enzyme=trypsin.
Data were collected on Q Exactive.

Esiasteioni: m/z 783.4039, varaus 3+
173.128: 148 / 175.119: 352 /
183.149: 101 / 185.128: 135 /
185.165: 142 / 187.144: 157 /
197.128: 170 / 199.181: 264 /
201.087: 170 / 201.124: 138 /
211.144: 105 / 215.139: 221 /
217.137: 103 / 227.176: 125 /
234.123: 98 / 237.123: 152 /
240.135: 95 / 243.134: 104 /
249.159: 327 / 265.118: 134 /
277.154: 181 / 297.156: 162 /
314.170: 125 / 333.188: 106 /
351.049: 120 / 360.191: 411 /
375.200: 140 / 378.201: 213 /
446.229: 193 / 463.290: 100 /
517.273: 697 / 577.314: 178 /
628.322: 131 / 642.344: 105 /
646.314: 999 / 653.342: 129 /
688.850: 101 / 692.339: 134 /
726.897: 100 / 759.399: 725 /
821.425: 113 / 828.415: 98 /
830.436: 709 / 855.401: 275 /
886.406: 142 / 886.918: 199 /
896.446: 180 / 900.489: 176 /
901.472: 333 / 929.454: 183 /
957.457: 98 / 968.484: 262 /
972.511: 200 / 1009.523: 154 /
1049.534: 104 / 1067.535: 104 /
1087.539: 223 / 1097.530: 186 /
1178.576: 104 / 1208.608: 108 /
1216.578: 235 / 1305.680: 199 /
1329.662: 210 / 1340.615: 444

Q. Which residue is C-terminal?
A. R, that is, arginine.

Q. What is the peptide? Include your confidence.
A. LTYLAEAEKLEEGAAIEAAAER, 0.99

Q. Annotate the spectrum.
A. 175.119 y1, 185.128 int LA, 187.144 a2, 197.128 b2-H2O, 201.087 int AE, 215.139 b2, 237.123 int TY-CO, 243.134 int LE, 249.159 int YL-CO, 265.118 int TY, 277.154 int YL, 314.170 int LAE, 360.191 b3-H2O, 375.200 y3, 378.201 b3, 517.273 y5, 646.314 y6, 759.399 y7, 830.436 y8, 901.472 y9, 929.454 y18^2, 1067.535 y20^2, 1087.539 y11, 1216.578 y12, 1329.662 y13

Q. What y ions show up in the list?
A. y1, y3, y5, y6, y7, y8, y9, y11, y12, y13, y18 and y20.

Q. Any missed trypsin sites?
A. Yes: after K9 (1 in all).